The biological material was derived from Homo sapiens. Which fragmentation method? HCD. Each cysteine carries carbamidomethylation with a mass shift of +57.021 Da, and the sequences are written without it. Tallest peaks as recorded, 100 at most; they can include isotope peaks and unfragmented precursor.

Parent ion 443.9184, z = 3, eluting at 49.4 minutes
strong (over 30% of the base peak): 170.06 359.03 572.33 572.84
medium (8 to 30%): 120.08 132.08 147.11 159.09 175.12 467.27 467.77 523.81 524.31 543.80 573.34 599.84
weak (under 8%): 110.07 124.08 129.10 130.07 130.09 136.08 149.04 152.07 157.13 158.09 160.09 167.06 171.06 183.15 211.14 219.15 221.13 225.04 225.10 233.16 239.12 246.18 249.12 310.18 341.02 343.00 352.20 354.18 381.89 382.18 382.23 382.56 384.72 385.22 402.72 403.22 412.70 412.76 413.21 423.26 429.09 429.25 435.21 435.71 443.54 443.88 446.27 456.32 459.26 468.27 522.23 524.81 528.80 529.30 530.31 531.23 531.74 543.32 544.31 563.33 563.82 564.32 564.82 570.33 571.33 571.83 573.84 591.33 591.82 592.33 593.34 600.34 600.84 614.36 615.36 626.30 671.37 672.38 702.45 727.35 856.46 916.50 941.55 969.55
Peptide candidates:
1. WPLYRAPSALR | 99%
Chemical formula: C63H96N18O14; Theoretical neutral mass: 1328.7353 Da; Mass error: -1.5 ppm; Bonds covered: 7 of 10; Protein match: VIP peptides (VIP, P01282); Residues: 26-36; Protein's organism: Homo sapiens; Measured neutral mass: 1328.733 Da
Peak assignments: 136.08 (imm(Y)) | 158.09 (y1-17) | 159.09 (imm(W)) | 160.09 (imm(W)+i) | 175.12 (y1) | 381.89 (y10^3) | 382.23 (y10^3+i) | 382.56 (y10^3+2i) | 429.25 (y4-17) | 446.27 (y4) | 467.27 (y8^2) | 467.77 (y8^2+i) | 468.27 (y8^2+2i) | 523.81 (y9^2) | 524.31 (y9^2+i) | 524.81 (y9^2+2i) | 530.31 (internal-PLYR) | 543.32 (y5) | 563.33 (y10-18^2) | 563.82 (y10-17^2) | 564.32 (y10-17^2+i) | 564.82 (y10-17^2+2i) | 572.33 (y10^2) | 572.84 (y10^2+i) | 573.34 (y10^2+2i) | 573.84 (y10^2+3i) | 614.36 (y6) | 615.36 (y6+i) | 916.50 (y8-17)